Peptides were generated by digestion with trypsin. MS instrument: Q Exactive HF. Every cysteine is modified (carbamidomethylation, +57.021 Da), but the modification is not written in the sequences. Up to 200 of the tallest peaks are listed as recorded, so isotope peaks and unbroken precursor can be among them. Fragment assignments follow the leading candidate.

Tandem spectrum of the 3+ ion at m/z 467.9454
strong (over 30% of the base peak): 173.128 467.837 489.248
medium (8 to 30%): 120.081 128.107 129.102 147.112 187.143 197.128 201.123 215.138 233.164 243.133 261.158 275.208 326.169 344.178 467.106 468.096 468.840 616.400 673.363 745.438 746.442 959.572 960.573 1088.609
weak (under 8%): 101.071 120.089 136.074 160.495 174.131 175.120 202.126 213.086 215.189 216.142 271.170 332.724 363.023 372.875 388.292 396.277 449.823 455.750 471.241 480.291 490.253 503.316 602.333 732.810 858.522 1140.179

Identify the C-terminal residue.
Lysine, symbol K.

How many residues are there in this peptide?
Its length is 12 residues.

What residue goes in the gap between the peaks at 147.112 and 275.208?
The two peaks differ by 128.096; this matches lysine (K), residue mass 128.095.

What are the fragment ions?
- 147.112: y1
- 275.208: y2
- 388.292: y3
- 503.316: y4
- 616.400: y5
- 745.438: y6
- 858.522: y7
- 959.572: y8
- 480.291: y8^2
- 1088.609: y9
- 201.123: b2
- 129.102: y1-H2O
- 173.128: a2
- 187.143: int. TI-CO
- 197.128: int. TI-H2O
- 215.138: int. TI
- 243.133: int. LE
- 326.169: int. LET-H2O
- 344.178: int. LET
- 471.241: int. IELD
- 174.131: a2 isotope
- 202.126: b2 isotope
- 216.142: int. TI isotope
- 746.442: y6 isotope
- 960.573: y8 isotope

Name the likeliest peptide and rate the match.
1) TVLETIELDIKK, 99%

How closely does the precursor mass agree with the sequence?
Expected m/z 467.9448; deviation +1.2 ppm.

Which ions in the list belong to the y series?
y1, y2, y3, y4, y5, y6, y7, y8 and y9.